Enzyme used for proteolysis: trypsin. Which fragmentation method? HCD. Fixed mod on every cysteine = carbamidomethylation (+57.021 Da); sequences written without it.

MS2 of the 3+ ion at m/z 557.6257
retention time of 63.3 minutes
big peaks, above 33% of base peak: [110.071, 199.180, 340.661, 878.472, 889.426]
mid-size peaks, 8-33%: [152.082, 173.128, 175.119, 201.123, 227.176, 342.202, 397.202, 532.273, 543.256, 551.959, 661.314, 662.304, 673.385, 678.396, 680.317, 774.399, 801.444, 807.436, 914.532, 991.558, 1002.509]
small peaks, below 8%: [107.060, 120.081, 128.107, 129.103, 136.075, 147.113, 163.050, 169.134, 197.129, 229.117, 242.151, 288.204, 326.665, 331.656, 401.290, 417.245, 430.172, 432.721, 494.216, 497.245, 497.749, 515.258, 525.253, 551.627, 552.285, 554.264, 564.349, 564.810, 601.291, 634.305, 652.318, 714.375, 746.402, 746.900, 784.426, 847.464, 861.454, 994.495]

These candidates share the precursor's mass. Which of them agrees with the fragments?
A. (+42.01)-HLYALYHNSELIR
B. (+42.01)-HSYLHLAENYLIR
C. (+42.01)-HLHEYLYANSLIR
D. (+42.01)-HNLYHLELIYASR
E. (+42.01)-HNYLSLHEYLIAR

B = (+42.01)-HSYLHLAENYLIR. Count the b and y ions that match: 4 for A, 18 for B, 4 for C, 2 for D and 2 for E.

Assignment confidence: secure
Matched peaks:
- imm(H), 110.071
- imm(Y), 136.075
- a1, 152.082
- y1, 175.119
- int(LI-CO), 199.180
- int(LI), 227.176
- y2, 288.204
- b5-H2O++, 331.656
- b5++, 340.661
- b6++, 397.202
- y3, 401.290
- b3, 430.172
- b7++, 432.721
- b8++, 497.245
- b8++ iso1, 497.749
- a4, 515.258
- b4, 543.256
- precursor-H2O+++, 551.627
- precursor-H2O+++ iso1, 551.959
- b9++, 554.264
- y4, 564.349
- y9++, 564.810
- a5, 652.318
- b5-H2O, 662.304
- y5, 678.396
- b5, 680.317
- y12++, 746.402
- y12++ iso1, 746.900
- y6, 807.436
- y7-NH3, 861.454
- y7, 878.472
- y8, 991.558